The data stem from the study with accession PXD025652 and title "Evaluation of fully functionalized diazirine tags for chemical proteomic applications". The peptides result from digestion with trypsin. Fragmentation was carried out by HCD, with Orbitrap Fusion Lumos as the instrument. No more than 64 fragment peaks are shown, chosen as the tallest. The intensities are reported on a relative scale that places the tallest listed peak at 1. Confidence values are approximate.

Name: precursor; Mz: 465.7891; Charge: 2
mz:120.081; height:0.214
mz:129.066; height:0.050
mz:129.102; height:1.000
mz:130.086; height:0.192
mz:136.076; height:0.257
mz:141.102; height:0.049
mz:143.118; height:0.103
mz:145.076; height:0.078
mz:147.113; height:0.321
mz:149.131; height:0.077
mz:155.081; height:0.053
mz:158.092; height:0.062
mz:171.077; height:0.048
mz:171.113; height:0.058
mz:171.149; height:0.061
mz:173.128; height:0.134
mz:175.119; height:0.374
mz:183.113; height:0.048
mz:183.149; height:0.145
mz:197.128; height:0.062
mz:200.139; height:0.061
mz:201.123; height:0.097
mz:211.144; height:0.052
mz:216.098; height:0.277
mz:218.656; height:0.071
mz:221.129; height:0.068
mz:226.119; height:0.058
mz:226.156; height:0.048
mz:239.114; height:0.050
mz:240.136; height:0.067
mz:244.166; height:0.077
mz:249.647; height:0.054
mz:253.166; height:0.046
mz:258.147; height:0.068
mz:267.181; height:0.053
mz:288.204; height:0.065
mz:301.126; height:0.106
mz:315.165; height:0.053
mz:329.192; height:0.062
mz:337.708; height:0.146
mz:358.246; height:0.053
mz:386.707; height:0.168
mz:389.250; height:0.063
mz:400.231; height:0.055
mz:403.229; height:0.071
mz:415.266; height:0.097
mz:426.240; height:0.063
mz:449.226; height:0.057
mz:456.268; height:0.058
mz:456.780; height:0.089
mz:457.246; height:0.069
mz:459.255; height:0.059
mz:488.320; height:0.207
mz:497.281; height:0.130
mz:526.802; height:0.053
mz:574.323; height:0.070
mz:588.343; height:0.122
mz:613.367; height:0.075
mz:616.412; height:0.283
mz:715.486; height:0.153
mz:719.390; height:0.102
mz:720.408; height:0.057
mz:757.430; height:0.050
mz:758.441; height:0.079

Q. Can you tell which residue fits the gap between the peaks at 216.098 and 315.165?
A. The residue matching the gap of 99.067 is valine (V), residue mass 99.068.

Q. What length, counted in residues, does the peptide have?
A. The peptide has 8 residues.

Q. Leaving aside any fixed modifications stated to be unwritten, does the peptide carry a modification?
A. No, nothing to report.

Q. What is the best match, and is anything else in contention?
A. TNVKVTLR - 0.99

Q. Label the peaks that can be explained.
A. 158.092 y1-NH3 | 175.119 y1 | 216.098 b2 | 288.204 y2 | 315.165 b3 | 358.246 y6^2 | 389.250 y3 | 415.266 y7^2 | 426.240 b4-NH3 | 456.780 parent-H2O^2 | 488.320 y4 | 616.412 y5 | 715.486 y6